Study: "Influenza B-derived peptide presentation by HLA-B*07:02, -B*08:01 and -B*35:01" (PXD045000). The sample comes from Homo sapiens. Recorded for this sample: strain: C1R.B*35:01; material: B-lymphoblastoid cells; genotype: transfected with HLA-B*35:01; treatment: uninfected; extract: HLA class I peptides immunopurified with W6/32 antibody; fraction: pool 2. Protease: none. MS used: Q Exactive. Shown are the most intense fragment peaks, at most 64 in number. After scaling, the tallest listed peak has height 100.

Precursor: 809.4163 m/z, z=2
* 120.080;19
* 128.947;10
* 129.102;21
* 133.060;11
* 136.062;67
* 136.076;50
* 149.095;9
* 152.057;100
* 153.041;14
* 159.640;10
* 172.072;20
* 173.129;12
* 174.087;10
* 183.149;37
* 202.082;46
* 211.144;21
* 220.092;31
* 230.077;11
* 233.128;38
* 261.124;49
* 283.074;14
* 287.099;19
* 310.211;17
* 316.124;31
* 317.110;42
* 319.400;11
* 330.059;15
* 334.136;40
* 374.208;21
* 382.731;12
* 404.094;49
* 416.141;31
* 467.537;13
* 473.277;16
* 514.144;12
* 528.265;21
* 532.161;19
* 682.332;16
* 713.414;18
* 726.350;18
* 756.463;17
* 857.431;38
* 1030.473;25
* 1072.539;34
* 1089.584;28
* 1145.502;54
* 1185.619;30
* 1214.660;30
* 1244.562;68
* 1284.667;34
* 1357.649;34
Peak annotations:
133.060 → y1+ +N
220.092 → y2+ +S
334.136 → y3+ +N
1089.584 → y10+
172.072 → b2+ +NG
287.099 → b3+ +D
416.141 → b4+ +E
857.431 → b8+
1072.539 → b10+ +SQ
1185.619 → b11+ +L
1284.667 → b12+ +V
202.082 → y2-H2O+
316.124 → y3-H2O+
317.110 → y3-NH3+
726.350 → b7-H2O+
Call: NGDEISKLSQLVNSN
Conf.: high, 99%
Modified residues: none
Elemental formula: C66H112N20O27
Calculated monoisotopic mass: 1616.8006 Da
Error: +10.8 ppm
Intensity explained: 32%
Bonds covered: 10 of 14
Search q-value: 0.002
Protein's organism: Homo sapiens
Order taken from the database: N1-G2, S6-L8, S9-Q10